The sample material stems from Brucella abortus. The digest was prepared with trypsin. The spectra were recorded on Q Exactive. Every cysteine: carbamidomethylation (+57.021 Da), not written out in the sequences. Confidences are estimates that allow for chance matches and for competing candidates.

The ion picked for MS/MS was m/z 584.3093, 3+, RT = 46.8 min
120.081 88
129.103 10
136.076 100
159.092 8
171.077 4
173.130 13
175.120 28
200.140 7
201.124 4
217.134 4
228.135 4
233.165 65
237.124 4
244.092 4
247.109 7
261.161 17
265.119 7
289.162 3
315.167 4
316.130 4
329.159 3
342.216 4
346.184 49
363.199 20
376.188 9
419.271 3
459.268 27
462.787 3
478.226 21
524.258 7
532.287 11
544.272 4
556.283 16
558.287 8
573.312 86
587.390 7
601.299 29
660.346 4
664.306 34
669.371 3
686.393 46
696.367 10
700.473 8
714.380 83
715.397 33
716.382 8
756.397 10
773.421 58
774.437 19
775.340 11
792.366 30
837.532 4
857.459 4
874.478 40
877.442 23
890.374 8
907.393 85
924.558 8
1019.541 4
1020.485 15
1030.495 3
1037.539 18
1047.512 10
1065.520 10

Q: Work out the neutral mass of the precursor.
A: The value is 1749.906 Da, the product of (m/z − 1.00728) and 3.

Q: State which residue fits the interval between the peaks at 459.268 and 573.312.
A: Difference 114.044, in line with asparagine (N) (residue mass 114.043).

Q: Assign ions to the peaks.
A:
175.12: y1 +R
289.16: y2 +N
346.18: y3 +G
459.27: y4 +I
573.31: y5 +N
686.39: y6 +L
773.42: y7 +S
874.48: y8 +T
1037.54: y9 +Y
342.22: b4
544.27: b6 +SD
601.30: b7 +G
714.38: b8 +I
877.44: b9 +Y
1065.52: b11 +TS
329.16: y3-NH3
556.28: y5-NH3
669.37: y6-NH3
756.40: y7-NH3
857.46: y8-NH3
1019.54: y9-H2O
696.37: b8-H2O
1047.51: b11-H2O
524.26: b11-H2O++
173.13: internal SL-CO
200.14: internal LN-CO
201.12: internal SL
228.14: internal LN
237.12: internal YT-CO
247.11: internal YT-H2O
265.12: internal YT
315.17: internal SLN
136.08: Y immonium

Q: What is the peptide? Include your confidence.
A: {"KGGVSDGIYTSLNIGNR": "99%"}
Probable second peptide in the scan: FLDQWDTSR [z=2] - b2 261.16, y3 363.20, b3 376.19, y4 478.23, y5 664.31, y6 792.37, y7 907.39